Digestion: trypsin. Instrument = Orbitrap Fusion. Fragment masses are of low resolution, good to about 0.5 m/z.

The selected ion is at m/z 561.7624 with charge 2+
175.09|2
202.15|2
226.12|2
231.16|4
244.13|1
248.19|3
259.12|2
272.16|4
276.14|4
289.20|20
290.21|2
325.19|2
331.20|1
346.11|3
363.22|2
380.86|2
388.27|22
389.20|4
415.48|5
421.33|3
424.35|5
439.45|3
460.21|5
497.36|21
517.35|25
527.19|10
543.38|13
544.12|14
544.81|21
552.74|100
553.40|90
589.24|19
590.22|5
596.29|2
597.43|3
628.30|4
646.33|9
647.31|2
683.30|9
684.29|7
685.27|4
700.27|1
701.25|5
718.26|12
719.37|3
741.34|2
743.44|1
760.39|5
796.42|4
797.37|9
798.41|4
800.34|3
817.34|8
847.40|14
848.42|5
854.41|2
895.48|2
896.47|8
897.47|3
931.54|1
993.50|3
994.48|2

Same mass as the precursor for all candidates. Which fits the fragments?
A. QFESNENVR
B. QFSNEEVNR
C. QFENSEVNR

Best fit: B

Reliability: 99%
Annotated peaks:
- 552.74: prec-18^2+
- 517.35: y4
- 388.27: y3
- 289.20: y2
- 589.24: b5-17
- 847.40: y7
- 718.26: b6-17
- 646.33: y5
- 817.34: b7-17
- 460.21: b4-17
- 424.35: y7^2+
- 590.22: b5-17 M+1
- 760.39: y6
- 848.42: y7 M+1
- 276.14: b2
- 272.16: y2-17
- 628.30: y5-18
- 389.20: y3 M+1
- 346.11: b3-17
- 719.37: b6-17 M+1
- 248.19: a2
- 647.31: y5 M+1
- 175.09: y1
- 363.22: b3